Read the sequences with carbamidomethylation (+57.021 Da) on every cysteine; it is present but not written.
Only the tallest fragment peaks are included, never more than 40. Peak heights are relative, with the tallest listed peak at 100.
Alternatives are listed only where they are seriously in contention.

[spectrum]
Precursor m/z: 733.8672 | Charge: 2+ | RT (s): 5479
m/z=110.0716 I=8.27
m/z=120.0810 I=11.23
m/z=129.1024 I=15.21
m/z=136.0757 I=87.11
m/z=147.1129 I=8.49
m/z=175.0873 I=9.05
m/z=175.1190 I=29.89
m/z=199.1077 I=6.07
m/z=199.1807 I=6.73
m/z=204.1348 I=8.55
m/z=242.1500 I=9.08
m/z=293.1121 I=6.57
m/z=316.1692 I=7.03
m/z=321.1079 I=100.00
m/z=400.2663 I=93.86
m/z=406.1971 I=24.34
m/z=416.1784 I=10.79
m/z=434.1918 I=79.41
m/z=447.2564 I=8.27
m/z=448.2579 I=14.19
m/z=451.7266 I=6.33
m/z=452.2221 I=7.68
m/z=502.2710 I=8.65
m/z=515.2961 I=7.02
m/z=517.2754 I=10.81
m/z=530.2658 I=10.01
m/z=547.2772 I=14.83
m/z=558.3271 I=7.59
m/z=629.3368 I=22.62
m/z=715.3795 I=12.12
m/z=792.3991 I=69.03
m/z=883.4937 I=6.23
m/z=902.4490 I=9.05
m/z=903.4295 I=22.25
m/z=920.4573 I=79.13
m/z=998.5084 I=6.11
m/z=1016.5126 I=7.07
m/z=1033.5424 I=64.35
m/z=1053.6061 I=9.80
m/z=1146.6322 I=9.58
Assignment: [Formyl]-EYLLQYNDPKR
How sure: probable
Molecular formula: C66H99N17O21 | Monoisotopic mass: 1465.7201 Da | Precursor error: -0.2 ppm | Share of listed intensity explained: 82% | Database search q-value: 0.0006 | Protein match: NADH dehydrogenase [ubiquinone] 1 beta subcomplex subunit 4 (Ndufb4, Q9CQC7) | Protein's organism: Mus musculus | Precursor neutral mass: 1465.720 Da
Peak labels: 136.0757: imm(Y), 175.1190: y1, 242.1500: internal LQ, 293.1121: a2, 321.1079: b2, 400.2663: y3, 406.1971: a3, 416.1784: b3-H2O, 434.1918: b3, 451.7266: y7-H2O^2, 452.2221: y7-NH3^2, 515.2961: y4, 517.2754: y8^2, 547.2772: b4, 629.3368: y5, 792.3991: y6, 902.4490: y7-H2O, 903.4295: y7-NH3, 920.4573: y7, 1016.5126: y8-NH3, 1033.5424: y8, 1146.6322: y9

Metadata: The sample material stems from Mus musculus. Conditions of this sample: genotype: wild type; material: kidney; extract: integral membrane fraction (carbonate-extracted); time: adult. Peptides were produced with trypsin as the protease.